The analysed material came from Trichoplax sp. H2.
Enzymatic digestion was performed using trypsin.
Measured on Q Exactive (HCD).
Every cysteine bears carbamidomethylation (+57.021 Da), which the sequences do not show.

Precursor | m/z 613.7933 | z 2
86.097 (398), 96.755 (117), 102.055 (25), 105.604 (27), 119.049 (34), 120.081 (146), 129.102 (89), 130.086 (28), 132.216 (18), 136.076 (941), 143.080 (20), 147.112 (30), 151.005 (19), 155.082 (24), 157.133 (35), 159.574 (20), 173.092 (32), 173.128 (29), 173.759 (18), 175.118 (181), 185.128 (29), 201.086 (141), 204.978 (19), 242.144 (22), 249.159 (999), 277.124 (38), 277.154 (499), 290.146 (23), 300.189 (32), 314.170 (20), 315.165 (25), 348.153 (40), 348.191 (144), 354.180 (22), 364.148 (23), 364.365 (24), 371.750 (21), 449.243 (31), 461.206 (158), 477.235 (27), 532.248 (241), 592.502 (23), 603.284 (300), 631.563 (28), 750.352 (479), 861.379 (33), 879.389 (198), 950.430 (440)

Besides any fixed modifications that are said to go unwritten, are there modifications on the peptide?
Modifications to report: none.

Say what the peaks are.
ion	m/z
a2	249.159
imm. Y	136.076
b2	277.154
y7	750.352
y9	950.430
imm. L/I	86.097
y6	603.284
y5	532.248
y8	879.389
y1	175.118
y4	461.206
imm. F	120.081
b3	348.191
AE internal	201.086
AEF internal	348.153
LA-CO internal	157.133
y8-H2O	861.379
AE-CO internal	173.092
a4	449.243
LA internal	185.128
b4	477.235
imm. E	102.055
y2	290.146
LAE internal	314.170
AA internal	143.080

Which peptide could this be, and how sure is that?
YLAEFAAGNDR (confidence 99%)

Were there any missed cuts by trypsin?
Zero.